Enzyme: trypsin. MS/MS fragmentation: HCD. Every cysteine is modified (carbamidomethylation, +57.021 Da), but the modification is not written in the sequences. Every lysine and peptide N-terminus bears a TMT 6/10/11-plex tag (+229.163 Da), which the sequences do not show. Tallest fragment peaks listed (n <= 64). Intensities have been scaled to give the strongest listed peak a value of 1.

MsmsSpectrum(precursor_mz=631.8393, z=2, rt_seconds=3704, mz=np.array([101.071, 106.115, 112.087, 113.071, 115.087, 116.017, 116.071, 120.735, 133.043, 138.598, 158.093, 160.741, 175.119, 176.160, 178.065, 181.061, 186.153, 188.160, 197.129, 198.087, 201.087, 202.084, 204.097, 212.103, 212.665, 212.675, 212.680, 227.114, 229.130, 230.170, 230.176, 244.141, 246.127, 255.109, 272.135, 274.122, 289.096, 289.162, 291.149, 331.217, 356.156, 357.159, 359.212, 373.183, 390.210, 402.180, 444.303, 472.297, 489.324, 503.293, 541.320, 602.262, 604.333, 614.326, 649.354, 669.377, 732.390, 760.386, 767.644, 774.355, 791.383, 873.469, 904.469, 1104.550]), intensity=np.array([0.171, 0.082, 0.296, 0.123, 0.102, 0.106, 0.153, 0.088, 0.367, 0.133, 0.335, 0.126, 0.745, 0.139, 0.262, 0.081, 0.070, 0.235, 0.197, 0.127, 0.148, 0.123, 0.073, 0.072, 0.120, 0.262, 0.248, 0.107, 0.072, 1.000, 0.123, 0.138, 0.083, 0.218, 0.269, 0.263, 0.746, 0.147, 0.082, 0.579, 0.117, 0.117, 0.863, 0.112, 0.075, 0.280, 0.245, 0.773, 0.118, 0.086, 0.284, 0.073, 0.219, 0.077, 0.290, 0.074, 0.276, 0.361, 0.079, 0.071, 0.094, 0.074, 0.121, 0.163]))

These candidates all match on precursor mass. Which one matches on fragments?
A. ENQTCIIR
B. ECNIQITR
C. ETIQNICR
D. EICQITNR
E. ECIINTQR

D fits best. b and y ions matched to peaks: 3 for A, 3 for B, 3 for C, 10 for D and 3 for E.

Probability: 0.99
Fragment assignments: 230.17 = cleaved tag | 359.21 = b1 | 472.30 = b2 | 175.12 = y1 | 331.22 = a1 | 133.04 = Imm-C(cam) | 760.39 = b4 | 158.09 = y1-17 | 112.09 = Imm-R-17 | 402.18 = internal-ICQ | 732.39 = a4 | 272.14 = y2-17 | 444.30 = a2 | 604.33 = a3 | 101.07 = Imm-Q | 289.16 = y2 | 904.47 = y7 | 373.18 = y3-17 | 791.38 = y6 | 503.29 = y4 | 390.21 = y3 | 873.47 = b5 | 774.36 = y6-17